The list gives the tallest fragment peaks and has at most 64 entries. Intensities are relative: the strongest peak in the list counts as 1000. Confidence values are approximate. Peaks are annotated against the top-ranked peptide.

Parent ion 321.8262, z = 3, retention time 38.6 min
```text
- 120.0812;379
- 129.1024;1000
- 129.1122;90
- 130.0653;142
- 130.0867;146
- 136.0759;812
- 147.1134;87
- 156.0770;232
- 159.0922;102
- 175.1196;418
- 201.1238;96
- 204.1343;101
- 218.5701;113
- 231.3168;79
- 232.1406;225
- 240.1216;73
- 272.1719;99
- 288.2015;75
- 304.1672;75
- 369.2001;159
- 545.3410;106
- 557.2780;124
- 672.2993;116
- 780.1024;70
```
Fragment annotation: y1 = 175.1196, y2 = 232.1406, y3 = 369.2001, y5 = 557.2780, y6 = 672.2993, Imm-R = 129.1122, Imm-Y = 136.0759
Leading candidate: KYDSTHGR
Confidence: 0.99
Other contenders: nothing close
Mods: none
Molecular formula: C40H62N14O14
Monoisotopic mass: 962.4570 Da
Mass error: -0.2 ppm
Intensity explained: 40%
Bonds covered: 5 of 7
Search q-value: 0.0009
Precursor neutral mass: 962.457 Da
Termini: one end was not made by the enzyme
Order not shown by the fragments: K1-Y2, S4-T5

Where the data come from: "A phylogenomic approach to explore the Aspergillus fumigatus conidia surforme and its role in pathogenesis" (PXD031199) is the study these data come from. Sample details: material: conidial surface peptides (trypsin shaving); medium: potato dextrose agar. Digested with trypsin. MS instrument: Q Exactive HF.